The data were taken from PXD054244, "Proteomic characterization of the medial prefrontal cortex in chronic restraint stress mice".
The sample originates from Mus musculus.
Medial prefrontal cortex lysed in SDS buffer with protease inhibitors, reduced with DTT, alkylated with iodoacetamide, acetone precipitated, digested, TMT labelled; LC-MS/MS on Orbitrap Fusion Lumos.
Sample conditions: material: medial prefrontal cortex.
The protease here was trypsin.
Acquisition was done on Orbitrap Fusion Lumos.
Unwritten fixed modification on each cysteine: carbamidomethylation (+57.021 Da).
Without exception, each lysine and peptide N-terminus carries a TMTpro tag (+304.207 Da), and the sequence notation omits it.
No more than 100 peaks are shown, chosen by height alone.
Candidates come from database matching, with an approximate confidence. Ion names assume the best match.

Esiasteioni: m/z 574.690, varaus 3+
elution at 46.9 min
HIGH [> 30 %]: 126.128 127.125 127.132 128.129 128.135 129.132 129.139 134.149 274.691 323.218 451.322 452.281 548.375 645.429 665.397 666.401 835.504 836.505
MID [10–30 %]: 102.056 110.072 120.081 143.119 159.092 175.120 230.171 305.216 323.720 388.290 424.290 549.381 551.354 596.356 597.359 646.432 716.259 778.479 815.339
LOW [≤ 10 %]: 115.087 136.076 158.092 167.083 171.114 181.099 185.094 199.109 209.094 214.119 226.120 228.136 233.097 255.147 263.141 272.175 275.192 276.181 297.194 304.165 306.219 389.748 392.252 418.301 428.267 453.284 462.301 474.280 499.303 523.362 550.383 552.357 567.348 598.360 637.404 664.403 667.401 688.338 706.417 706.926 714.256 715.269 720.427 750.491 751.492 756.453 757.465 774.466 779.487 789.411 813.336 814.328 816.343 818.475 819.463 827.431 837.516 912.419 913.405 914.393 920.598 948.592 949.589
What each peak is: 451.32 [y1] | 548.38 [y2] | 274.69 [y2^2] | 645.43 [y3] | 323.22 [y3^2] | 774.47 [y4] | 452.28 [b1] | 551.35 [b2] | 665.40 [b3] | 778.48 [b4] | 835.50 [b5] | 948.59 [b6] | 818.48 [b5-NH3] | 424.29 [a1] | 523.36 [a2] | 637.40 [a3] | 750.49 [a4] | 920.60 [a6] | 143.12 [int(LG-CO)] | 171.11 [int(LG)] | 214.12 [int(VN)] | 228.14 [int(NL)] | 102.06 [imm E] | 120.08 [imm F] | 305.22 [cleaved tag] | 126.13 [tag reporter] | 127.13 [tag reporter] | 127.13 [tag reporter] | 128.13 [tag reporter] | 128.14 [tag reporter] | 129.13 [tag reporter] | 129.14 [tag reporter] | 134.15 [tag reporter] | 275.19 [y2^2 13C] | 306.22 [cleaved tag 13C] | 323.72 [y3^2 13C] | 453.28 [b1 13C] | 549.38 [y2 13C] | 550.38 [y2 13C2] | 552.36 [b2 13C] | 646.43 [y3 13C] | 666.40 [b3 13C] | 667.40 [b3 13C2] | 751.49 [a4 13C] | 779.49 [b4 13C] | 836.51 [b5 13C] | 949.59 [b6 13C]
Candidate: FVNLGIEPPK
Confidence: 99%
Not ruled out: nothing close
PTMs: only the fixed ones | Explained intensity: 81% | Bonds covered: 9 of 9 | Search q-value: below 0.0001 | Organism: Mus musculus | Observed mass: 1721.048 Da | Order taken from the database: none